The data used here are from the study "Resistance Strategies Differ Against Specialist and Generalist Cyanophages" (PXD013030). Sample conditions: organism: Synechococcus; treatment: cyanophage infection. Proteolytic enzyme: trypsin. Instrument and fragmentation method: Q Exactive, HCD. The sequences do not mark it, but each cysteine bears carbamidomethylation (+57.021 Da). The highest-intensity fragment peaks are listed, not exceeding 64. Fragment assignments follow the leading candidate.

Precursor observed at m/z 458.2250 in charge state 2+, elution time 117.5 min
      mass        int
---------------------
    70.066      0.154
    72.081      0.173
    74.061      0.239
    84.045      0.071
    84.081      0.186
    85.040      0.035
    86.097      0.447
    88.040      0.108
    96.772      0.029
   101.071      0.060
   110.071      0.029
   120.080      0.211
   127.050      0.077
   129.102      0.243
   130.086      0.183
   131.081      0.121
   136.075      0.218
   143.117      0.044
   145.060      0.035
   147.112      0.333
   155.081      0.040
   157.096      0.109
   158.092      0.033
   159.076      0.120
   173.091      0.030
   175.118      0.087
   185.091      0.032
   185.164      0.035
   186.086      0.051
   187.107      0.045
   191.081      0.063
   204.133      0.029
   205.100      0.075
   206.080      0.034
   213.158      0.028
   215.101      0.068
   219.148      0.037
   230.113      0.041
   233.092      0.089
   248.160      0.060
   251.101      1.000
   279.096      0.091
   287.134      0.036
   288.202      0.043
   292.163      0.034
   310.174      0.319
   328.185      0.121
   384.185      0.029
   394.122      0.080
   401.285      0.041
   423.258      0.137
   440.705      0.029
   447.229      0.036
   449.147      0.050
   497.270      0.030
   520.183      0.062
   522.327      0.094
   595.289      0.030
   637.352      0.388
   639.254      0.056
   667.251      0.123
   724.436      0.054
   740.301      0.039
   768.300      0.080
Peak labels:
147.112,y1
310.174,y2
423.258,y3
522.327,y4
637.352,y5
279.096,b2
394.122,b3
129.102,y1-H2O
130.086,y1-NH3
292.163,y2-H2O
88.040,a1
251.101,a2
185.164,int VI-CO
187.107,int DV-CO
213.158,int VI
215.101,int DV
328.185,int DVI
72.081,imm V
84.081,imm K-NH3
86.097,imm L/I
136.075,imm Y
Suggested sequence: DYDVIYK [secure]
Modified residues: none
Calculated monoisotopic mass: 914.4385 Da
Intensity explained: 61%
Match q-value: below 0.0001
Order not fixed by the main ion series: D1-Y2